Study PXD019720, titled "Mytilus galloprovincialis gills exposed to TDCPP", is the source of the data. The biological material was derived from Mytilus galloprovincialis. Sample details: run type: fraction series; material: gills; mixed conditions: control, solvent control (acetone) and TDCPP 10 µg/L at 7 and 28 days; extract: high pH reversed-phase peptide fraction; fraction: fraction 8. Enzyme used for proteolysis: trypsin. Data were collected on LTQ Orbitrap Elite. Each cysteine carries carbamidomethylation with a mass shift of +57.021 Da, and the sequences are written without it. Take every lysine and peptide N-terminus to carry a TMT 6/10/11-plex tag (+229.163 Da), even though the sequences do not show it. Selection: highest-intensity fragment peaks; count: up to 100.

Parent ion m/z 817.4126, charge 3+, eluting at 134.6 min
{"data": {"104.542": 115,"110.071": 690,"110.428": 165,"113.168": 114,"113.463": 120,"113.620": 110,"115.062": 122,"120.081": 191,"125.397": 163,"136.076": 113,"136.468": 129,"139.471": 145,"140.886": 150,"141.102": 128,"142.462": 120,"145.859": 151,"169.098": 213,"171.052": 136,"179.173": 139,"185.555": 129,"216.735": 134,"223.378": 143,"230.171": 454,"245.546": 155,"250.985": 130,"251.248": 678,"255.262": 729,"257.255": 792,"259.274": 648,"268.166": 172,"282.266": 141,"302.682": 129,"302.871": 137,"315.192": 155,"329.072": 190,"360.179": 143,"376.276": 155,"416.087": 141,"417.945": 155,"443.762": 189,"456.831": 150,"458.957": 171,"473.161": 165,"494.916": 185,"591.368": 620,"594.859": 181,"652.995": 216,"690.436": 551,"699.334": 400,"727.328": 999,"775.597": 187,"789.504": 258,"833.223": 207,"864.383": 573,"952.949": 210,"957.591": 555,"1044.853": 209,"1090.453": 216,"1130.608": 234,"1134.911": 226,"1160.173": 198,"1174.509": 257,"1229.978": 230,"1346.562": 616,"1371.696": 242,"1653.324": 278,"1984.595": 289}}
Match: YCSSHFYGDFPAVVNTK
Confidence: very high, 99%
Elemental formula: C107[13C]8H166N24[15N]2O31S; Theoretical neutral mass: 2449.2142 Da; Precursor error: +0.7 ppm; Share of listed intensity explained: 38%; Bonds covered: 9 of 16; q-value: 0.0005; Species: Mytilus galloprovincialis; Order not shown by the fragments: Y1-S4, F6-Y7, G8-D9, P11-A12, N15-T16
Interpreted peaks: imm. H 110.071 | imm. F 120.081 | imm. Y 136.076 | tag ion 230.171 | int PAV 268.166 | y1 376.276 | y3 591.368 | y4 690.436 | a4 699.334 | b4 727.328 | y5 789.504 | b5 864.383 | y7 957.591 | b7 1174.509 | b9 1346.562